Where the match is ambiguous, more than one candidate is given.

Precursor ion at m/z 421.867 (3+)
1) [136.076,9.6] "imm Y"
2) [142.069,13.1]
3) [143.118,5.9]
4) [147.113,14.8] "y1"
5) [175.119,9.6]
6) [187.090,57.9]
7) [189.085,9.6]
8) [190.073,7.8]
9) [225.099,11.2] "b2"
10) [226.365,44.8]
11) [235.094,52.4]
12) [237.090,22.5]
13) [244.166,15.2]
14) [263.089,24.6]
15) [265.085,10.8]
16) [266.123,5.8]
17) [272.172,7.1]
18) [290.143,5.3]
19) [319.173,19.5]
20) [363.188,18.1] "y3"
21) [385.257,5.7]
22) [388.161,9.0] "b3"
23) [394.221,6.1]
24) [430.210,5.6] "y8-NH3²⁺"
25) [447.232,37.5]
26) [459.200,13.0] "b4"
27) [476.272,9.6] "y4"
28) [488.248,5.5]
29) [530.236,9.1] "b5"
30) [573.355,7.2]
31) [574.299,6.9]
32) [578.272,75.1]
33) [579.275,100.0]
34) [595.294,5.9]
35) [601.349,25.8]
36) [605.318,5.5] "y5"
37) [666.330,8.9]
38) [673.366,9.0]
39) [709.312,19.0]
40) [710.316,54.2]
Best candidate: SHYAAEEISEK
Confidence: 0.90
Modified residues: none
Formula: C54H82N14O21
Theoretical neutral mass: 1262.5779 Da
Share of listed intensity explained: 13%
Bonds covered: 8 of 10
Probable co-eluting peptide: MMMQSGR/2 at m/z 420.68, with y1 175.119, b2 263.089, y3 319.173, y4 447.232, y5 578.272, y6 709.312

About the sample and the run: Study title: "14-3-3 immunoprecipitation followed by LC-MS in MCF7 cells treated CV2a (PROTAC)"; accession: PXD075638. Organism of origin: Homo sapiens. Sample conditions: strain: MCF7; material: cells; extract: pan-14-3-3 immunoprecipitation. The protease here was trypsin. Instrument and fragmentation method: Orbitrap Exploris 480, HCD.